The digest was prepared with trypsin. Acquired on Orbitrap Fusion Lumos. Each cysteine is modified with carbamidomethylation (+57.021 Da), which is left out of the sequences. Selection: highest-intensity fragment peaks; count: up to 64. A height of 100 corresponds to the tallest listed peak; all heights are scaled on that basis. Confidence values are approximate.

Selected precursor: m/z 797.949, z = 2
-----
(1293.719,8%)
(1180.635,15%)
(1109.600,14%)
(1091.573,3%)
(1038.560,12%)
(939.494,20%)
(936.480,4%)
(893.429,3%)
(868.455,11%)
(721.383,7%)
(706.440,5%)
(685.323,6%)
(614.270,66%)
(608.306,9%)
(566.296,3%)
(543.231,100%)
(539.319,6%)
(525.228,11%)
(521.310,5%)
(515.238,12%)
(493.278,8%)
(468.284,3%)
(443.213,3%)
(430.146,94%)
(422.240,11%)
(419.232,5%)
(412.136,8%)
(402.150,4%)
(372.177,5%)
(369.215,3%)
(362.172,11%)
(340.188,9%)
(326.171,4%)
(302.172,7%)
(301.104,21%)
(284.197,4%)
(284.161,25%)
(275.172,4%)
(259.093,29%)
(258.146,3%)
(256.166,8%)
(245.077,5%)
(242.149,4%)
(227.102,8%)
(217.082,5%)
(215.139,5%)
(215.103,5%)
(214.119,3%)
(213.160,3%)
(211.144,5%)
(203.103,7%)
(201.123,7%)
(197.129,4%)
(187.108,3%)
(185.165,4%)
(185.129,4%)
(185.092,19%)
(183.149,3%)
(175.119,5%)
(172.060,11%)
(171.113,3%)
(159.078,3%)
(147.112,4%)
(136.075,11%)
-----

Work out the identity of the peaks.
147.112  y1 +K
275.172  y2 +Q
422.240  y3 +F
493.278  y4 +A
608.306  y5 +D
721.383  y6 +L
868.455  y7 +F
939.494  y8 +A
1038.560  y9 +V
1109.600  y10 +A
1180.635  y11 +A
1293.719  y12 +L
203.103  b2 +TT
302.172  b3 +V
258.146  y2-17
185.092  b2-18
284.161  b3-18
468.284  b5-18
539.319  b6-18
242.149  int AAV
256.166  int LAA
284.197  int VLA

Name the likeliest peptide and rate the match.
TTVLAAVAFLDAFQK (almost certain)

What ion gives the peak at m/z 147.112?
m/z 147.112, ion y1, the last residue (K), charge 1+.

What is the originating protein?
Protein MTSS 2 isoform X1 (MTSS2, A0A6J2FBX7), residues 118 to 132.

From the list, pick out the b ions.
b2 and b3.

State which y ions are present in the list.
y1, y2, y3, y4, y5, y6, y7, y8, y9, y10, y11 and y12.